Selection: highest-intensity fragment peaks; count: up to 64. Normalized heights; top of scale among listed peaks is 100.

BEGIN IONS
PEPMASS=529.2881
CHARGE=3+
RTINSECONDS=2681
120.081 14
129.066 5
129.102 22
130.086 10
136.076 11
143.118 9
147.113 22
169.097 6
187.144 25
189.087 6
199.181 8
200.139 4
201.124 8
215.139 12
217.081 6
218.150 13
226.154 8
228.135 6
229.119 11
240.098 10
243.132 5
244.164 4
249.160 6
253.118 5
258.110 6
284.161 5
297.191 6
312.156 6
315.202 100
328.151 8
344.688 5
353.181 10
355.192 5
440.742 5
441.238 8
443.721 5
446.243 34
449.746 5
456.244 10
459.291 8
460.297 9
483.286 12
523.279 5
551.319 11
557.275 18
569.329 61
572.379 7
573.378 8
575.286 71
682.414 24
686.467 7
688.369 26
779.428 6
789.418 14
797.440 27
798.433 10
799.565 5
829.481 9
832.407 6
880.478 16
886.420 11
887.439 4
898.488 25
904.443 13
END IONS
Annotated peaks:
y1 +K 147.113
y2 +A 218.150
y3 +P 315.202
y4 +M 446.243
y5 +E 575.286
y6 +I 688.369
y6²⁺ 344.688
y7 +T 789.418
y8 +D 904.443
b2 +KP 226.154
b4 +ET 456.244
b5 +L 569.329
b6 +L 682.414
b7 +D 797.440
b8 +T 898.488
b8²⁺ 449.746
y1-H2O 129.102
y1-NH3 130.086
y2-H2O 200.139
y2-NH3 201.124
y3-H2O 297.191
y5-H2O 557.275
y8-H2O²⁺ 443.721
b3-H2O²⁺ 169.097
b5-H2O 551.319
b7-H2O 779.428
b8-H2O 880.478
b8-H2O²⁺ 440.742
b8-NH3²⁺ 441.238
TL-CO internal 187.144
DT-CO internal 189.087
TL internal 215.139
DT internal 217.081
LD internal 229.119
IE internal 243.132
PET internal 328.151
Proposed peptide: KPETLLDTIEMPAK
Certainty: 0.99
Mods: none; Chemical formula: C70H120N16O23S; Mass error: -0.5 ppm; Share of listed intensity explained: 76%; Backbone bonds with an ion: 11 of 13; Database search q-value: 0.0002; Protein: Regucalcin (PSYICH_LOCUS7004, A0A9P0CTA7); Organism: Psylliodes chrysocephalus; Precursor neutral mass: 1584.842 Da; Order not shown by the fragments: K1-P2, E3-T4

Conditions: Organism: Psylliodes chrysocephalus. Experimental condition: material: whole body, adult females (pool of 4). The protease here was trypsin. Mass spectrometer: Q Exactive. Fragmentation method: HCD.